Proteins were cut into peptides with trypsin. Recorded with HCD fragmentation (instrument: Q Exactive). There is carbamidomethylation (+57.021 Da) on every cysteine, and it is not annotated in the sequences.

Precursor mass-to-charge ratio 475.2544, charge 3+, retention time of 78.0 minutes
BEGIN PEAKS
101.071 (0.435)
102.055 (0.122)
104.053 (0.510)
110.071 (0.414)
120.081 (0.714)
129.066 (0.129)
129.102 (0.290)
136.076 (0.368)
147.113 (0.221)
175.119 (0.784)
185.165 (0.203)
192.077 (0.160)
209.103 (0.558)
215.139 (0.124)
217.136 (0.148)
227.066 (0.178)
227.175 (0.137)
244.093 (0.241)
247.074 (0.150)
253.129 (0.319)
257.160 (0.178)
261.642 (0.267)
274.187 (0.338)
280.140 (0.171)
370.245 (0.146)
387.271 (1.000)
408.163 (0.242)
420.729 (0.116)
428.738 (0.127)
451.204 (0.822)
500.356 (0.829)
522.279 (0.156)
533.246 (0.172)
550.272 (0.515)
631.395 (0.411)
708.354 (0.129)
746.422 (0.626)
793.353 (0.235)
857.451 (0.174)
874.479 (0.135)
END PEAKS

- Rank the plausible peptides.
  AHANGVQDMILVR (confidence 99%)

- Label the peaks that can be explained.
  imm(Q) = 101.071, imm(M) = 104.053, imm(H) = 110.071, y1 = 175.119, b2 = 209.103, IL internal = 227.175, QD internal = 244.093, DM internal = 247.074, y2-NH3 = 257.160, y2 = 274.187, b3 = 280.140, y3-NH3 = 370.245, y3 = 387.271, y7-H2O^2 = 428.738, b5 = 451.204, y4 = 500.356, a6 = 522.279, b6-NH3 = 533.246, b6 = 550.272, y5 = 631.395, y6 = 746.422, b8 = 793.353, y7-NH3 = 857.451, y7 = 874.479

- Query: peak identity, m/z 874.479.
  m/z 874.479 corresponds to y7, i.e. the last 7 residues (QDMILVR), charge 1+.

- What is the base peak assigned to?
  m/z 387.271 is assigned as y3, that is, the last 3 residues (LVR), charge 1+.

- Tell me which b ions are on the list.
  b2, b3, b5, b6 and b8.

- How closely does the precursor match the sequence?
  Theory gives m/z 475.2540; the error is then +0.8 ppm.